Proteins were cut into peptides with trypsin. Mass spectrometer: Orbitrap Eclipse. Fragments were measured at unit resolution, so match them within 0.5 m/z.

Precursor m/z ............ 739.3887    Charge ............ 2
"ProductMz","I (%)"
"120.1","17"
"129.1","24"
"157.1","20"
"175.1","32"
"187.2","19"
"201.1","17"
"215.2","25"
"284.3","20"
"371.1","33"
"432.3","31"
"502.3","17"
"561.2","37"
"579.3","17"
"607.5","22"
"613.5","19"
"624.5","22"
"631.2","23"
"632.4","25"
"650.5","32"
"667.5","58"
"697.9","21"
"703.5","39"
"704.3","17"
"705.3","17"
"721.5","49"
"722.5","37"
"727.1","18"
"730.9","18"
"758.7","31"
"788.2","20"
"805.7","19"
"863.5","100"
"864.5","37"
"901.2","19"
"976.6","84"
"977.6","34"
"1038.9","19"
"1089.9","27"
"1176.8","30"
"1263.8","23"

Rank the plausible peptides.
1) LTSSLLC[+57.0215]AAEGTVR - near certain, 99%

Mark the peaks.
157.1,y1-H2O
175.1,y1
187.2,a2
215.2,b2
284.3,b3-H2O
432.3,y4
502.3,b5
632.4,y6
703.5,y7
704.3,y7 isotope
863.5,y8
864.5,y8 isotope
976.6,y9
977.6,y9 isotope
1176.8,y11
1263.8,y12

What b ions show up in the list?
b2 and b5.

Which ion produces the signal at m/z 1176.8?
m/z 1176.8 is due to y11, that is, the last 11 residues (SLLCAAEGTVR), charge 1+.